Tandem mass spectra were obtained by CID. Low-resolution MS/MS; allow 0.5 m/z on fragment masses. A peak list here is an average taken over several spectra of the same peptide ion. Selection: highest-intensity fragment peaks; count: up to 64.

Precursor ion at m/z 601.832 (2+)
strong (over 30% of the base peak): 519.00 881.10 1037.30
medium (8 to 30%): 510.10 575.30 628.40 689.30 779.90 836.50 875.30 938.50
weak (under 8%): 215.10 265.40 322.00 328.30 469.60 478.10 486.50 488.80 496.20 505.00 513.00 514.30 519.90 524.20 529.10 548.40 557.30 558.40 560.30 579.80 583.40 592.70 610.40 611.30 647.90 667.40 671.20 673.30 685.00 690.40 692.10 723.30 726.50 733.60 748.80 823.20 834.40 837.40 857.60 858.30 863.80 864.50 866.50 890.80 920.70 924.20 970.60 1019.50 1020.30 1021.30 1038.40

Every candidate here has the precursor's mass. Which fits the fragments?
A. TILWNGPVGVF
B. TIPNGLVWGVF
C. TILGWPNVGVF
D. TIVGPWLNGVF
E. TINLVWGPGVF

Option A: TILWNGPVGVF. b and y ions matched to peaks: 13 for A, 6 for B, 8 for C, 6 for D and 6 for E.

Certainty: near certain, 99%
Fragment ions:
  1037.30 b10
  881.10 b8
  689.30 y7
  575.30 y6
  875.30 y8
  938.50 b9
  628.40 b5
  514.30 b4
  322.00 y3
  557.30 y6-H2O
  1019.50 b10-H2O
  864.50 b8-NH3
  1038.40 b10 M+1
  215.10 b2
  558.40 y6-H2O M+1
  690.40 y7 M+1